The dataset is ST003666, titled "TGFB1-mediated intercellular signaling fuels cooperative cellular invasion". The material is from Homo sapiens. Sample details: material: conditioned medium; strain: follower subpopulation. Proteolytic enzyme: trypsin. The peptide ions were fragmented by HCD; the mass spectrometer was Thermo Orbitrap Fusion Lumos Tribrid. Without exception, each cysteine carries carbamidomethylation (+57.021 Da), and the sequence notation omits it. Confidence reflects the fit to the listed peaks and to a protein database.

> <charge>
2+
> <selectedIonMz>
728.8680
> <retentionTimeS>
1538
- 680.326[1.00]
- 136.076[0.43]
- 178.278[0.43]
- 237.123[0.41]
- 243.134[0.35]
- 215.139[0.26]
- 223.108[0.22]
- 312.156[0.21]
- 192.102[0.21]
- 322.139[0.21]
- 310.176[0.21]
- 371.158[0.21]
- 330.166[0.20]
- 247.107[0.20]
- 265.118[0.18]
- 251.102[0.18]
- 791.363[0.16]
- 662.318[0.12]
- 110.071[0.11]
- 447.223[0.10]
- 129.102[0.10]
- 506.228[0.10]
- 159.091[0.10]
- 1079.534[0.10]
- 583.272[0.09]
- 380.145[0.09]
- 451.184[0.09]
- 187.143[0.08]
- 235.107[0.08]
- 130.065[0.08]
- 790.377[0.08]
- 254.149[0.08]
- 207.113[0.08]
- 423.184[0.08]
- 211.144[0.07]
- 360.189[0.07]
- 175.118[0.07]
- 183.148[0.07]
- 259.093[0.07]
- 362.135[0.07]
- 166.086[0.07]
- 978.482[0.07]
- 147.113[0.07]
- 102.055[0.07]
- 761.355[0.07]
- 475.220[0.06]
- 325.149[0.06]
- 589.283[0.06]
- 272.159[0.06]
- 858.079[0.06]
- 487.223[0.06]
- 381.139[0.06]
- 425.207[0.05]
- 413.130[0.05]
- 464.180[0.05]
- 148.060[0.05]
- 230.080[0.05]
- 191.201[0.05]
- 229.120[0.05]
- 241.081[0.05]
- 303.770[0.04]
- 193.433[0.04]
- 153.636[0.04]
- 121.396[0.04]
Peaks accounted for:
147.113 → y1 +K
310.176 → y2 +Y
425.207 → y3 +D
583.272 → y5 +GT
680.326 → y6 +P
978.482 → y9 +GLQ
1079.534 → y10 +T
265.118 → b2 +YT
129.102 → y1-H2O
662.318 → y6-H2O
790.377 → y7-H2O
791.363 → y7-NH3
247.107 → b2-H2O
360.189 → b3-H2O
237.123 → a2
254.149 → internal-ITG-H2O
272.159 → internal-ITG
362.135 → internal-TDY-H2O
371.158 → internal-PGTD
380.145 → internal-TDY
136.076 → immonium Y
Matches:
- YTITGLQPGTDYK, confident
PTMs: none
Calculated mass: 1455.7246 Da
Error: -2.1 ppm
Bonds covered: 8 of 12
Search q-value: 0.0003